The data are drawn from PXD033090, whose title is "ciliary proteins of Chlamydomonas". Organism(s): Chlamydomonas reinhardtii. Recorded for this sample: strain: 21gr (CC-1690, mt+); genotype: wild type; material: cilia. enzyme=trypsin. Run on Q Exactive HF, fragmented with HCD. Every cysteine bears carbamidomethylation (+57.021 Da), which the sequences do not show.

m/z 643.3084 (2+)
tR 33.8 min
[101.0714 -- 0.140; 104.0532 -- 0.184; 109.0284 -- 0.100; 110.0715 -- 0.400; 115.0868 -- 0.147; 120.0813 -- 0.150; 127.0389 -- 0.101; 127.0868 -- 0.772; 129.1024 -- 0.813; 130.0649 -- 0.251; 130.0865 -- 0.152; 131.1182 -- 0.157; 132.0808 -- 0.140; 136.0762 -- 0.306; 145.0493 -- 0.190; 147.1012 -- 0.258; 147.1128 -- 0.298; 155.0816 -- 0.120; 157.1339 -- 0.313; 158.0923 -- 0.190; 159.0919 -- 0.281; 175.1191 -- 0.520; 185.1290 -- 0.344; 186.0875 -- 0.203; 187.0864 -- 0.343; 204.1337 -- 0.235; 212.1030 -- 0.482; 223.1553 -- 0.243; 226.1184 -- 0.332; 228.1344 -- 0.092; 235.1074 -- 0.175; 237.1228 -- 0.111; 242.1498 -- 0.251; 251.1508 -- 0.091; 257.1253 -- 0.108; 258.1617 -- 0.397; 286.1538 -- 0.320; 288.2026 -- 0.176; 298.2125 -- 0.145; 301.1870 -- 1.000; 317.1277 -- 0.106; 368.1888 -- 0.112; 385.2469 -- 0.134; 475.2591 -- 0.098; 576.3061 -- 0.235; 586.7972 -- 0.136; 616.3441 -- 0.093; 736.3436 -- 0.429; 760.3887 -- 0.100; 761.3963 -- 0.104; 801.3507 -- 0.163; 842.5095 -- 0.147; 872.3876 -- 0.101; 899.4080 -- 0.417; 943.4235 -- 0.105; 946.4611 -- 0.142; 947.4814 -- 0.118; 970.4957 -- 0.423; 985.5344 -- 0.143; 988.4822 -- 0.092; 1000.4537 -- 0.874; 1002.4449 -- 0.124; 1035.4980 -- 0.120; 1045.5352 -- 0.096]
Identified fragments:
175.12	y1 +R
475.26	y4 +AQT
576.31	y5 +T
736.34	y6 +C
899.41	y7 +Y
1000.45	y8 +T
286.15	b2 +VW
158.09	y1-17
258.16	a2
101.07	immonium Q
136.08	immonium Y
159.09	immonium W
Possible sequences: {"VWTYCTAQTR": 0.90}
Mods: only the fixed ones | Elemental formula: C56H84N16O17S | Calculated mass: 1284.5921 Da | Precursor error: +7.9 ppm | Share of listed intensity explained: 27% | Bond coverage: 6 of 9 | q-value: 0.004 | From protein: Flagellar associated protein (CHLRE_16g696050v5, A0A2K3CS70) | Order not shown by the fragments: V1-W2, A7-T9